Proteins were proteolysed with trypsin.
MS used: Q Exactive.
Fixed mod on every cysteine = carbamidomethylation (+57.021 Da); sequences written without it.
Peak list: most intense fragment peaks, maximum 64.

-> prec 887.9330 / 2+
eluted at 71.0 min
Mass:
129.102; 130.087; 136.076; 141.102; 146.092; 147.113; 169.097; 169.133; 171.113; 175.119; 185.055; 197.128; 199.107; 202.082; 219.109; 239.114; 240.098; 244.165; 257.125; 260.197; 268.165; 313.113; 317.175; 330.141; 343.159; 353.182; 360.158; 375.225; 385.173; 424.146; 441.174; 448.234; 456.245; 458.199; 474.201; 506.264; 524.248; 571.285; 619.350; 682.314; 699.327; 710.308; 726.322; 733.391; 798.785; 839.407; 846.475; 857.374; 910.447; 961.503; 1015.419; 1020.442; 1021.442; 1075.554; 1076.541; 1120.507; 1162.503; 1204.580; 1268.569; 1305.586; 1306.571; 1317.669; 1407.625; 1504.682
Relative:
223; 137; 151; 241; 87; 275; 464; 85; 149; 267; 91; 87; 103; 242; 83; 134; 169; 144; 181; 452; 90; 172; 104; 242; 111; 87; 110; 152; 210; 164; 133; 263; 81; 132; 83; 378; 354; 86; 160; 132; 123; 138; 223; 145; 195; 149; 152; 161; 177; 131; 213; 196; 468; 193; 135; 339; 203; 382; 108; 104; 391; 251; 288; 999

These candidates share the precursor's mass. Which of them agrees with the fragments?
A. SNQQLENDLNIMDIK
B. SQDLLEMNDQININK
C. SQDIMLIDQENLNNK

SNQQLENDLNIMDIK, option A. Matching b and y ions: 15 for A, 1 for B and 1 for C.

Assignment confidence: 0.99
Matched peaks: 147.113 (y1+), 260.197 (y2+), 375.225 (y3+), 506.264 (y4+), 619.350 (y5+), 733.391 (y6+), 846.475 (y7+), 961.503 (y8+), 1075.554 (y9+), 1204.580 (y10+), 1317.669 (y11+), 202.082 (b2+), 330.141 (b3+), 458.199 (b4+), 571.285 (b5+), 129.102 (y1-H2O+), 130.087 (y1-NH3+), 185.055 (b2-NH3+), 313.113 (b3-NH3+), 441.174 (b4-NH3+), 682.314 (b6-H2O+), 343.159 (internal NDL), 360.158 (internal IMD), 456.245 (internal DLNI), 474.201 (internal NIMD)